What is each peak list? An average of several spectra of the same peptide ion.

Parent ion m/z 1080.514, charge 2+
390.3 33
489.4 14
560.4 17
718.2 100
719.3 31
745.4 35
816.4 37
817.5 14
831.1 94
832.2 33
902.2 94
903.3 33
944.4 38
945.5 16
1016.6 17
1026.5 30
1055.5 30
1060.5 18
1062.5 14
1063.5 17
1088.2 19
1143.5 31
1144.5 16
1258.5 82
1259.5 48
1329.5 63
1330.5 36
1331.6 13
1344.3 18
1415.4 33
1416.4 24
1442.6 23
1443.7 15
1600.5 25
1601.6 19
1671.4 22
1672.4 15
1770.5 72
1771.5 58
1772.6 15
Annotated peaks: 390.3: y4; 489.4: y5; 560.4: y6; 718.2: b6; 719.3: b6 isotope; 745.4: y8; 816.4: y9; 817.5: y9 isotope; 831.1: b7; 832.2: b7 isotope; 902.2: b8; 903.3: b8 isotope; 944.4: y10; 945.5: y10 isotope; 1088.2: b10; 1143.5: y12; 1144.5: y12 isotope; 1258.5: y13; 1259.5: y13 isotope; 1329.5: y14; 1330.5: y14 isotope; 1344.3: b12; 1415.4: b13; 1416.4: b13 isotope; 1442.6: y15; 1443.7: y15 isotope; 1600.5: b15; 1601.6: b15 isotope; 1671.4: b16; 1672.4: b16 isotope; 1770.5: b17; 1771.5: b17 isotope
Best hit: Q(-17.03)EYDQALADAQQANAAVTAAK (99%)
Mods: cyclisation to pyroglutamate on Q1
Monoisotopic mass: 2159.0131 Da
Order taken from the database: Q1-A6, N14-A15, T18-K21

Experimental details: The sample derives from Escherichia coli. Dissociation method: CID. Fragment tolerance: 0.5 m/z.